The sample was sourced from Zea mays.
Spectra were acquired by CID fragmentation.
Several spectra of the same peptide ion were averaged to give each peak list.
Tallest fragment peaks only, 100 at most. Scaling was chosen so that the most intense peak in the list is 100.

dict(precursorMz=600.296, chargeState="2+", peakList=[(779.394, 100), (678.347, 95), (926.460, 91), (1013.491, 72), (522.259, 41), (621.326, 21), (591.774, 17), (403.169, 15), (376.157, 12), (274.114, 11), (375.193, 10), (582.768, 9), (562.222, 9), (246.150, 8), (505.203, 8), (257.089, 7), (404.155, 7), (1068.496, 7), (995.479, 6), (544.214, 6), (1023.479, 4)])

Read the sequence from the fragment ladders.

The precursor ion at m/z 600.296 carries charge 2+, so its neutral mass is 1198.577 Da.

y series from the C-terminal end, starting value H2O + H+ (19.018):
y2 246.150: +227.132 = possibly A + R, or L/I + N, or Q + V (order not shown)
y3 375.193: +129.043 = E
y4 522.259: +147.066 = F
y5 621.326: +99.067 = V
y6 678.347: +57.021 = G
y7 779.394: +101.047 = T
y8 926.460: +147.066 = F
y9 1013.491: +87.031 = S
How far from the last y ion to MH+? 186.09 = W

Combined: WSFTGVFE[227.132]. These steps give only the mass of each gap.

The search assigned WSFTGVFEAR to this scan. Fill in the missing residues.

The gap of 227.132 is AR, calculated 227.138.
The peptide's calculated mass is 1198.577 Da.

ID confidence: 99%
Explained peaks: 246.150 is y2 | 274.114 is b2 | 375.193 is y3 | 403.169 is b3-H2O | 522.259 is y4 | 591.774 is prec-NH3 2+ | 621.326 is y5 | 678.347 is y6 | 779.394 is y7 | 926.460 is y8 | 995.479 is y9-H2O | 1013.491 is y9